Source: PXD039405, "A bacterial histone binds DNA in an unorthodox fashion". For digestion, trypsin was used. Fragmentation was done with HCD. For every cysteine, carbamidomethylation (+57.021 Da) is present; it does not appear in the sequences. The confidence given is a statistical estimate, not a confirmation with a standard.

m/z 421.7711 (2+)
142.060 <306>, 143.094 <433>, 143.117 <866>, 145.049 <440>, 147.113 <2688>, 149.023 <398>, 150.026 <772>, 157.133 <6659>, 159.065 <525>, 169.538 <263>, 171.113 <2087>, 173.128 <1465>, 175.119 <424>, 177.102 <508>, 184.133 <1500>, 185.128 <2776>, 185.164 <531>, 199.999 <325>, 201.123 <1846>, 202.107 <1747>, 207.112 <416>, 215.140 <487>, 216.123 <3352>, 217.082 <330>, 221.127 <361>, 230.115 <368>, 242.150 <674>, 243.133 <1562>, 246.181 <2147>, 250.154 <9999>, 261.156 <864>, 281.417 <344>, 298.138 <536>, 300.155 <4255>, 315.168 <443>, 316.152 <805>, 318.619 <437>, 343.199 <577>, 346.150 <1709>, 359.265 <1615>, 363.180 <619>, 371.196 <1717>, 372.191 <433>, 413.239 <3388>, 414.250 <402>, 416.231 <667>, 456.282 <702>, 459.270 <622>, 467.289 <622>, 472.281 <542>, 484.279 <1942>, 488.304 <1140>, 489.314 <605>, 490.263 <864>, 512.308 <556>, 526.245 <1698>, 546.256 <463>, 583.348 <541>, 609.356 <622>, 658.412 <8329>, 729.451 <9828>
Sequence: LAGLELVK
Confidence: 99%
Monoisotopic mass: 841.5273 Da
Explained intensity: 54%
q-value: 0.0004
Protein match: Methyltransferase type 11 domain-containing protein (B9G79_10485, A0A1Z3N949)
Residues: 180-187
Organism: Bdellovibrio bacteriovorus
Observed mass: 841.528 Da
Peak identities: 147.11 (y1); 246.18 (y2); 359.27 (y3); 488.30 (y4); 658.41 (y6); 729.45 (y7); 185.13 (b2); 242.15 (b3); 484.28 (b5); 157.13 (a2); 456.28 (a5); 143.12 (int(GL-CO)); 171.11 (int(GL)); 215.14 (int(LE-CO)); 243.13 (int(LE)); 300.16 (int(GLE)); 413.24 (int(GLEL))